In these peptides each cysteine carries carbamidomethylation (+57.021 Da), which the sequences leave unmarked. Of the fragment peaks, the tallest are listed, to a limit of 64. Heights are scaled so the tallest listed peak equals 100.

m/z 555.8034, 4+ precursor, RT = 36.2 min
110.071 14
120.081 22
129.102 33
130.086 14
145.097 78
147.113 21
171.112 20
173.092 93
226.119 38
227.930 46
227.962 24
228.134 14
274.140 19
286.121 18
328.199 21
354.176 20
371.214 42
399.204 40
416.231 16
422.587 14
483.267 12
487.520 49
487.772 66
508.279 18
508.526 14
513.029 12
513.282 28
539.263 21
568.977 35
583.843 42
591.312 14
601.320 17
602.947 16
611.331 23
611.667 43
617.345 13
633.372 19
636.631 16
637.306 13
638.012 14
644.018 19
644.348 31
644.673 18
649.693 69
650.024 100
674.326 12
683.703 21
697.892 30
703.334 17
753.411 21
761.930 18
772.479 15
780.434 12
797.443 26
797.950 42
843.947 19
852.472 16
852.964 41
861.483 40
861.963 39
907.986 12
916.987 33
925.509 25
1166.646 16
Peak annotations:
m/z 650.024: y16+++ iso1
m/z 173.092: b2
m/z 145.097: a2
m/z 649.693: y16+++
m/z 487.772: y16++++ iso1
m/z 487.520: y16++++
m/z 583.843: y9++
m/z 797.950: y13++ iso1
m/z 852.964: y14-NH3++
m/z 861.483: y14++
m/z 129.102: y1-H2O
m/z 916.987: y15-NH3++
m/z 697.892: y11++
m/z 797.443: y13++
m/z 925.509: y15++
m/z 147.113: y1
m/z 753.411: y12-NH3++
m/z 354.176: internal-PQQ
m/z 274.140: b3
m/z 633.372: y10++
m/z 508.279: y12+++
m/z 761.930: y12++
m/z 852.472: y14-H2O++
m/z 772.479: y6
m/z 130.086: y1-NH3
m/z 422.587: y10+++
m/z 110.071: imm. H
m/z 617.345: y15+++
Ranked matches:
1. TATPQQAQEVHEKLRGWLK [confident]
PTMs: none | Chemical formula: C98H158N30O29 | Monoisotopic mass: 2219.1811 Da | Error: +1.5 ppm | Matched intensity: 55% | Neutral mass: 2219.184 Da

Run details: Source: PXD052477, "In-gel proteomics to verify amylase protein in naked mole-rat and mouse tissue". Species in the dataset: Mus musculus and Heterocephalus glaber. Recorded for this sample: extract: in-gel tryptic digest. Proteins were subjected to digestion with trypsin. Fragmentation by HCD; spectra measured on Orbitrap Exploris 480.